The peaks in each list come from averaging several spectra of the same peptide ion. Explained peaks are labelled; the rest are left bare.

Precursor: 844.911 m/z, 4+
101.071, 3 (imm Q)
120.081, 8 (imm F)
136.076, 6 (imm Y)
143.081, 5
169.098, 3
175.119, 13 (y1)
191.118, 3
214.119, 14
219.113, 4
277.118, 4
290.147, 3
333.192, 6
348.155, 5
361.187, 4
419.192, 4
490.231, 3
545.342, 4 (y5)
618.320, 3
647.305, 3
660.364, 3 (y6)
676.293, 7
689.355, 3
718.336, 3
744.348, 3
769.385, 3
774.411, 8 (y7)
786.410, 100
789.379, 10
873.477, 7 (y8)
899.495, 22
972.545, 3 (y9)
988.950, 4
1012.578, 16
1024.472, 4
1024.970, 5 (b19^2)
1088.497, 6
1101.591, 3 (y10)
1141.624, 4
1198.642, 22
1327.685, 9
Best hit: AMQLGGHVEASN[Deamidated]EREFGYAQVEVVNDSALVR - 90%
Modified residues: deamidation on N12
Monoisotopic mass: 3375.6154 Da
Matched intensity: 18%
Cleavages seen: 8 of 30
Protein: GMP synthase [glutamine-hydrolyzing] (guaA, P04079)
Organism: Escherichia coli

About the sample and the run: Origin (species): Escherichia coli. How were the ions fragmented? By HCD.